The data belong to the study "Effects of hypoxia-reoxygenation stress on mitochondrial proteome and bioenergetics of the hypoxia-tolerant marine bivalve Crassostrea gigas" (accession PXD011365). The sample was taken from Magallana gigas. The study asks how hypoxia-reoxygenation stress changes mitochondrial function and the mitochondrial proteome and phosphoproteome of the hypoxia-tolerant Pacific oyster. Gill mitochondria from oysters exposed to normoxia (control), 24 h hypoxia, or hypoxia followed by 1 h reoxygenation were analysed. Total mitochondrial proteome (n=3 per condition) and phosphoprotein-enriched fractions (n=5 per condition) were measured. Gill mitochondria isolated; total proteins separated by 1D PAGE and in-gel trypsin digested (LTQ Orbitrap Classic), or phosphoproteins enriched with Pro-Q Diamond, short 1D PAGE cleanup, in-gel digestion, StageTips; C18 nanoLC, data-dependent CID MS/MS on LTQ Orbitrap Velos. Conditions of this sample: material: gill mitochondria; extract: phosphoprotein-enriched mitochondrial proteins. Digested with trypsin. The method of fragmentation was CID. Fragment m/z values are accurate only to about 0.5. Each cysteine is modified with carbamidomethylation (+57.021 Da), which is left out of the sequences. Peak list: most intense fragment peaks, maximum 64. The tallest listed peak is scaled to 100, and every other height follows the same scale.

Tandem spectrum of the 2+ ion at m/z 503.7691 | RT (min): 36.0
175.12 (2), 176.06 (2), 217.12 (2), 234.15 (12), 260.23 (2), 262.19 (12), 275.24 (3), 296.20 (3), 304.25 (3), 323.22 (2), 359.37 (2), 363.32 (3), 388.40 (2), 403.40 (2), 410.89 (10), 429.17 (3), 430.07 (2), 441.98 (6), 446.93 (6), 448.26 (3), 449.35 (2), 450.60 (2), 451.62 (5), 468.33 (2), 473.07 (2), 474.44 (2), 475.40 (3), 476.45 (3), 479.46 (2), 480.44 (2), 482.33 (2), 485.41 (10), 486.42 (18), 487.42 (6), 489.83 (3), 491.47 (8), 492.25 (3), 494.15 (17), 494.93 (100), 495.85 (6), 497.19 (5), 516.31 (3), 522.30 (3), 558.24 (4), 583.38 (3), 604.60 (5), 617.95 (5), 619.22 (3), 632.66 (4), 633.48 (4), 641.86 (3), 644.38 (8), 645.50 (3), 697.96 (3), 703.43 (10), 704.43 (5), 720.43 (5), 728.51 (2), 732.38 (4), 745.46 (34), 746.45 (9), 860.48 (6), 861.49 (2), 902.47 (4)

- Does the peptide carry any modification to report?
  None.

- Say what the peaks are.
  y2+ = 275.24, y3+ = 388.40, y4+ = 516.31, y5+ = 644.38, y6+ = 745.46, b2+ = 262.19, b3+ = 363.32, b6+ = 732.38, b7+ = 860.48, y6-NH3+ = 728.51, a2+ = 234.15, prec-H2O++ = 494.93, y5+ isotope = 645.50, y6+ isotope = 746.45, b7+ isotope = 861.49

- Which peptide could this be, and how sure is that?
  NFTQQLQK (99%)

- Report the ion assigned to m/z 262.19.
  That peak, m/z 262.19, is b2+: the first 2 residues (NF), charge 1+.